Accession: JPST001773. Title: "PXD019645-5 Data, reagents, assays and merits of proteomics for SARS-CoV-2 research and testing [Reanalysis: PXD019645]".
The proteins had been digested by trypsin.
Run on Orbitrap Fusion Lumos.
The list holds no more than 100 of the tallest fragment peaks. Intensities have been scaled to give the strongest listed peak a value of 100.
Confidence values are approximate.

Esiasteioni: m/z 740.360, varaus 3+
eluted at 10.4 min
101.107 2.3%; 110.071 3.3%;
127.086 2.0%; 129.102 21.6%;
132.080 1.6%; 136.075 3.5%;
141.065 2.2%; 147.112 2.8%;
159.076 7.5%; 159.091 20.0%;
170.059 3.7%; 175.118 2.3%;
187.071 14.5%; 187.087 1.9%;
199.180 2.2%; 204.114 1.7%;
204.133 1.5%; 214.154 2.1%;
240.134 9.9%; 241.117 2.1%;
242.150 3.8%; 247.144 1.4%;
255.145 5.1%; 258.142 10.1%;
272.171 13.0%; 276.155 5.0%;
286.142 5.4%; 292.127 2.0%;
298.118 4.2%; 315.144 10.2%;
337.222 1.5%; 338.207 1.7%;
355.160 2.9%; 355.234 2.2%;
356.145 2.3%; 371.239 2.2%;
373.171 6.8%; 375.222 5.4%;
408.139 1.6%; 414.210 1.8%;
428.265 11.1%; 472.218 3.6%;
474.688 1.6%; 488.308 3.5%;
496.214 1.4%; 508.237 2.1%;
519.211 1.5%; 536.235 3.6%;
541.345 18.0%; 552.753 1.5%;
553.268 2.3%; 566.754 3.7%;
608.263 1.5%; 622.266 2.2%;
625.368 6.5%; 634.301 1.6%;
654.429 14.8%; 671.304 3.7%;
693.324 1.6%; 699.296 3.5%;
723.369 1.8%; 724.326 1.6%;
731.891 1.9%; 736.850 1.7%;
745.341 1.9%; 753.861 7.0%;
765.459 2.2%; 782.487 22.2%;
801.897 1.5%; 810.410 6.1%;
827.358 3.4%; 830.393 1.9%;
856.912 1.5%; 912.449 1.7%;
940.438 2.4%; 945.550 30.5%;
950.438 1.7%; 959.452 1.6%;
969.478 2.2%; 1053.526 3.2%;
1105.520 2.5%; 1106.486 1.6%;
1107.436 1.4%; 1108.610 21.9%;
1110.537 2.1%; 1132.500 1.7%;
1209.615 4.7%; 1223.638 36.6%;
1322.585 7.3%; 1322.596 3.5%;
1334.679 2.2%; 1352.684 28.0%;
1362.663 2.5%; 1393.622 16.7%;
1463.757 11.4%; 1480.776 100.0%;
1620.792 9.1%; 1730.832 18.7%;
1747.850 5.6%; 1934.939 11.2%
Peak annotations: 129.102 y1-H2O; 159.091 imm W; 1730.832 y15-NH3; 1393.622 y12; 187.071 b2; 258.142 a3; 159.076 a2; 753.861 y13^2; 625.368 y5; 810.410 y14^2; 1747.850 y15; 286.142 b3; 375.222 y3; 276.155 y2; 242.150 internal-LAG; 472.218 b4; 488.308 y4; 1322.596 y11; 110.071 imm H; 147.112 y1; 1105.520 y9; 101.107 imm K; 553.268 y9^2; 355.234 internal-QLL; 745.341 y13-NH3^2; 723.369 y6-NH3; 414.210 internal-VWQ; 801.897 y14-NH3^2
Best candidate: GEVWQLLAGC[Carbamidomethyl]HNNDHLVEK (confident)
PTMs: carbamidomethylation on C10 | Calculated monoisotopic mass: 2218.0589 Da | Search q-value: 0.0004 | Residues the ladder does not order: G1-E2, G9-C10, H11-D14